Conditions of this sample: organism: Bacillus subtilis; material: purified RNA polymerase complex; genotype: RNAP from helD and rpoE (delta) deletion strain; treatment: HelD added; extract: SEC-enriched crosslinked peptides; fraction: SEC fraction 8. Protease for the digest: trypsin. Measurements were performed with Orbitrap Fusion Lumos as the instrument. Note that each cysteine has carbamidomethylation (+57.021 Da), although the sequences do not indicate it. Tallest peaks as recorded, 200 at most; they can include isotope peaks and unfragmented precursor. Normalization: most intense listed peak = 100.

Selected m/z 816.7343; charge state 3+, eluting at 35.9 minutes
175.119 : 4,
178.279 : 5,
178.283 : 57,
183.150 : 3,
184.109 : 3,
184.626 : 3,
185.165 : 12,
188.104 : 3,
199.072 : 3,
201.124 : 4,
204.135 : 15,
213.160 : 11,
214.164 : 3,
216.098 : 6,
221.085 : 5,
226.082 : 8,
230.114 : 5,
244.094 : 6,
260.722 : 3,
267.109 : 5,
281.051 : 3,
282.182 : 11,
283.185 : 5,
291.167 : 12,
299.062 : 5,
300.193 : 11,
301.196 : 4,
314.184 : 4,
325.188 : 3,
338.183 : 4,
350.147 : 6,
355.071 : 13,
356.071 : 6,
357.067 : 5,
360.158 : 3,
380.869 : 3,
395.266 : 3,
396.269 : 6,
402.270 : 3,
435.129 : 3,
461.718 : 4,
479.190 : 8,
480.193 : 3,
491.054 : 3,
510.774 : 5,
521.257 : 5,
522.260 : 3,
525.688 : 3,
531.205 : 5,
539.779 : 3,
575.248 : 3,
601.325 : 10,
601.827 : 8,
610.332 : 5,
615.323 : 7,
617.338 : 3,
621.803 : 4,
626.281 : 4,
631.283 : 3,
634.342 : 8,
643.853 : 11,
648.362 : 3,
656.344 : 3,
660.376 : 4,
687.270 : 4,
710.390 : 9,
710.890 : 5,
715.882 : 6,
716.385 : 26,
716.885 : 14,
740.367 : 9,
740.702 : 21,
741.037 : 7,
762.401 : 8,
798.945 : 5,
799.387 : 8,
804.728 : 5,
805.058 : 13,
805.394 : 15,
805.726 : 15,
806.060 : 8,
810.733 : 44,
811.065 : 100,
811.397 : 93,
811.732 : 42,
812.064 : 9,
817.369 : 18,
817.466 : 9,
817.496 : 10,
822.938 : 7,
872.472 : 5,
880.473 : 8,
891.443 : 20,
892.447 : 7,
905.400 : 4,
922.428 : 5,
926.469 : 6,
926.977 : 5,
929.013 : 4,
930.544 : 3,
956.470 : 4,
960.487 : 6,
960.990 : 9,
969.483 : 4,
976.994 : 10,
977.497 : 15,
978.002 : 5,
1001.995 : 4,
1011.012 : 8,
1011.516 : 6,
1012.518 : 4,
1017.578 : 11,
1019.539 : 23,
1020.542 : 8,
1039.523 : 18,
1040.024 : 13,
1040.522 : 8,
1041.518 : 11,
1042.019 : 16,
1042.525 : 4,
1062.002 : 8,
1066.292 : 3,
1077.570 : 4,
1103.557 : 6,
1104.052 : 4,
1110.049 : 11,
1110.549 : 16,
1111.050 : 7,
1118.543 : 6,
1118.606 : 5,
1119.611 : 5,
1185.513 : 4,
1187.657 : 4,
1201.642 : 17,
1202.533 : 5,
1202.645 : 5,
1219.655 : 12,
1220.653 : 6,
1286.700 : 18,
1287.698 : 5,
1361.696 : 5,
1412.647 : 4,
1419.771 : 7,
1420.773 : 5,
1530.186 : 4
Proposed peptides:
- QTHETELTFDQVKEQLTESGK	0.99
Modified residues: none | Formula: C104H166N28O40 | Precursor mass error: -0.2 ppm | Share of listed intensity explained: 45% | Backbone bonds with an ion: 14 of 20 | Observed mass: 2447.181 Da | Residues the ladder does not order: Q1-T2, E6-F9, T17-E18, G20-K21
Interpreted peaks: 811.065 p-NH3+++, 811.397 p-NH3+++ M+1, 810.733 p-H2O+++, 811.732 p-NH3+++ M+2, 1019.539 y9, 740.702 y19+++ M+1, 891.443 y8, 1042.019 y18++ M+1, 1110.549 y19++ M+1, 977.497 y17++ M+1, 204.135 y2, 291.167 y3, 1041.518 y18++, 1110.049 y19++, 976.994 y17++, 812.064 p-NH3+++ M+3, 740.367 y19+++, 479.190 b4-NH3, 762.401 y7, 634.342 y6, 1020.542 y9 M+1, 892.447 y8 M+1, 615.323 y11-NH3++, 741.037 y19+++ M+2, 1111.050 y19++ M+2, 926.469 y16++, 350.147 b3-NH3, 1118.606 y10, 521.257 y5, 926.977 y16++ M+1, 1202.533 b10, 1119.611 y10 M+1, 230.114 b2, 1361.696 y12, 922.428 b8-H2O, 978.002 y17++ M+2, 461.718 b8-H2O++, 1185.513 b10-NH3, 1042.525 y18++ M+2, 1412.647 b12-NH3, 480.193 b4-NH3 M+1, 522.260 y5 M+1